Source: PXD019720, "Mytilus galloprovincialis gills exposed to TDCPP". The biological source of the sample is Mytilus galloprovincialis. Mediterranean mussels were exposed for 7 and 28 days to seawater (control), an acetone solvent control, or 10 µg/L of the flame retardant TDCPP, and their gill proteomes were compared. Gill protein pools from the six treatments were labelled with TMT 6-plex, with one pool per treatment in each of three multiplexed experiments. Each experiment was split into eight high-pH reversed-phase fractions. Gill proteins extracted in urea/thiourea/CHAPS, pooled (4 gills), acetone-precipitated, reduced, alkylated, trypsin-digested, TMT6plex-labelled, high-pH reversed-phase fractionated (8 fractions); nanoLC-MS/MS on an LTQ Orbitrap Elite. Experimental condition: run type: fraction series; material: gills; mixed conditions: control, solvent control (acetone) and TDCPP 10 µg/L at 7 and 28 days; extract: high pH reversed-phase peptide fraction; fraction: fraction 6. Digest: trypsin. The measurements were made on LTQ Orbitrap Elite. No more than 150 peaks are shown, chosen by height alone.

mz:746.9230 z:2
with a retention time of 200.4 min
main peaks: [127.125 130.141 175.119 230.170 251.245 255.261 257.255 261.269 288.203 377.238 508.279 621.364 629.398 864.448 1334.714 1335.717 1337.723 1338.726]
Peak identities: 127.13 reporter, 130.14 reporter, 175.12 y1, 230.17 tag ion, 288.20 y2, 377.24 b1, 508.28 b2, 621.36 b3, 629.40 y5, 864.45 b5
Suggested sequence: (tmt)-FMLQDVLELR
How sure: confident, 99%
Mods: a TMT 6/10/11-plex tag on the N-terminus; Monoisotopic mass: 1491.8322 Da; Mass error: -0.5 ppm; Backbone bonds with an ion: 6 of 9; Observed mass: 1491.831 Da